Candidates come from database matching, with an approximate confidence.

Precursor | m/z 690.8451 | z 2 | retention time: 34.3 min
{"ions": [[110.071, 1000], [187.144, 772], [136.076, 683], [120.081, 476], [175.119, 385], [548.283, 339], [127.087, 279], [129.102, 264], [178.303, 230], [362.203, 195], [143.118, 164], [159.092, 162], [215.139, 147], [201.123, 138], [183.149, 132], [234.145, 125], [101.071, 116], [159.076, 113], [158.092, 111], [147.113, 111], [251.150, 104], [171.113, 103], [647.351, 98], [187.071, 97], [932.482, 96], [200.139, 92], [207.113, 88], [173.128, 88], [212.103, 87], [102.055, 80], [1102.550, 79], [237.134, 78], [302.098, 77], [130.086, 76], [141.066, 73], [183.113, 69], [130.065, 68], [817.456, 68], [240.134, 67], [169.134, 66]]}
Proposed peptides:
  TISM[Oxidation]DGLVWGASK: 0.99
Formula: C60H97N15O20S
Monoisotopic mass: 1379.6755 Da
Stretches of unproven order: T1-I2, S3-M4, G6-L7, G10-A11
Fragment ions:
- y1, 147.113
- y2, 234.145
- y4, 362.203
- y5, 548.283
- y6, 647.351
- y8, 817.456
- y9, 932.482
- b2, 215.139
- y1-H2O, 129.102
- y1-NH3, 130.086
- y11-CH4SO, 1102.550
- a2, 187.144
- immonium W, 159.092

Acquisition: Species: Scylla paramamosain. Proteolysis: trypsin. The instrument was Orbitrap Fusion Lumos, and the fragmentation method was HCD.